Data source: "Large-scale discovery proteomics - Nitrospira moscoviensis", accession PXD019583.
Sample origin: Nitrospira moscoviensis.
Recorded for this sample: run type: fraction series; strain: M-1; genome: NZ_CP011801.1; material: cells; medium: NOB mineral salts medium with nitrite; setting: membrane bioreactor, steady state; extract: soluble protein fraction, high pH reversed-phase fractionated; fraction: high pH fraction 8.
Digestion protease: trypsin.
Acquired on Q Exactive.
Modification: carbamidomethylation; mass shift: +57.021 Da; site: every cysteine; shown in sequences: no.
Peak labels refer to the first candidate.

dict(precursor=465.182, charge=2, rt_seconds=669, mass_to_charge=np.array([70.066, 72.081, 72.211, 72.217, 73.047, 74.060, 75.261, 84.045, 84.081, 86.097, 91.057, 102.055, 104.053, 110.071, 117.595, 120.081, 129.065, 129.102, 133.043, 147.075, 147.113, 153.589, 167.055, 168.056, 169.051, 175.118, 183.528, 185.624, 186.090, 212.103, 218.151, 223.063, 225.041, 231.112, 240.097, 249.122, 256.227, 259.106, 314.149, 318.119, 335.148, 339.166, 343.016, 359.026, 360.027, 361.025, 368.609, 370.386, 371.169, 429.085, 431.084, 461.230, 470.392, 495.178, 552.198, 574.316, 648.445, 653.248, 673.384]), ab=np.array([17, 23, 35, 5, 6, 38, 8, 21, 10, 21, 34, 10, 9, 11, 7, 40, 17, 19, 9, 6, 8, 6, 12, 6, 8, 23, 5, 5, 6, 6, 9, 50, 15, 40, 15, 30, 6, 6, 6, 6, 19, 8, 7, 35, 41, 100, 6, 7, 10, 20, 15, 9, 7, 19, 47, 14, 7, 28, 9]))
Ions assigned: immonium T 74.060, immonium E-H2O 84.045, a1 102.055, immonium F 120.081, immonium C(cam) 133.043, y1 175.118, a2 249.122, b2-H2O 259.106, y2-NH3 318.119, y2 335.148, y3 495.178, y4 552.198, y5 653.248
What it could be:
  EFTGCCR, probability 99%
Mods: only the fixed ones
Molecular formula: C36H56N12O13S2
Share of listed intensity explained: 29%
Cleavages seen: 5 of 6
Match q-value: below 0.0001
Source protein: Glycosyl transferase family 2 (NITMOv2_3513, A0A0K2GG31)
Location: 133-139
Protein's organism: Nitrospira moscoviensis
Measured neutral mass: 928.349 Da